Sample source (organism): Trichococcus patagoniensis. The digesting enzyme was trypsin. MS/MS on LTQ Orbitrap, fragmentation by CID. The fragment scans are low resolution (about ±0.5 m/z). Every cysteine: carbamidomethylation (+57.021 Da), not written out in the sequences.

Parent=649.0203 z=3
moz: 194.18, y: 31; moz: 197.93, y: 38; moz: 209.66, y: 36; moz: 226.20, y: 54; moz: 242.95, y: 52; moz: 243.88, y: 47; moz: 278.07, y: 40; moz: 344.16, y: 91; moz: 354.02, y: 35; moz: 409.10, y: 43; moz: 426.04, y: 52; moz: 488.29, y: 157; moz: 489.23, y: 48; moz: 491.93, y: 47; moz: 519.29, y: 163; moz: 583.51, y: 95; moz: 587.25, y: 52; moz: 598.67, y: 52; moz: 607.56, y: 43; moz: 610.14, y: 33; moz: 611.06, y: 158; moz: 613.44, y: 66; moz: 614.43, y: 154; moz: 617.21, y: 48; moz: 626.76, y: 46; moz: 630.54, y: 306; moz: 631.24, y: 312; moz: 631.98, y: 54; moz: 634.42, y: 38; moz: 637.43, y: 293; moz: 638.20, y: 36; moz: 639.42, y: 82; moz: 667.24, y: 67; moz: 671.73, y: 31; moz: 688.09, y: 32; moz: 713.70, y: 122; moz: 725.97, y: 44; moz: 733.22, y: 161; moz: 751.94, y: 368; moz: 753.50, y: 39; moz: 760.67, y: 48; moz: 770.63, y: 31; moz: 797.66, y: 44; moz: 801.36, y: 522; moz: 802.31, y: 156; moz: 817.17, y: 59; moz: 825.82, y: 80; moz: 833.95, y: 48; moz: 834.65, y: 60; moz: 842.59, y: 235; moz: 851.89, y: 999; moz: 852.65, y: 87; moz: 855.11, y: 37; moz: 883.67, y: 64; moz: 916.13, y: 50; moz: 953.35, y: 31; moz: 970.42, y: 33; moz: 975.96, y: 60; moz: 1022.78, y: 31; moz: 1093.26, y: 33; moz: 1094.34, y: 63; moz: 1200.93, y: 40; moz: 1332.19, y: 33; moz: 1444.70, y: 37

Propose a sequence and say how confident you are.
  NKTVGIIEDNKVDQIMK (99%)

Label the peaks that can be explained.
b2-NH3	226.20
b2	242.95
y2	278.07
b3	344.16
y8++	488.29
y4	519.29
b6	613.44
y5-NH3	617.21
y5	634.42
b13++	713.70
y6	733.22
y13++	751.94
y14++	801.36
b15++	834.65
y15++	851.89
y16++	916.13
b9	970.42

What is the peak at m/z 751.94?
At m/z 751.94 the ion is y13++, which denotes the last 13 residues (GIIEDNKVDQIMK), charge 2+.

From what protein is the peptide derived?
Aldehyde-alcohol dehydrogenase (C8U37_1337, A0A2T5I843), residues 95 to 111.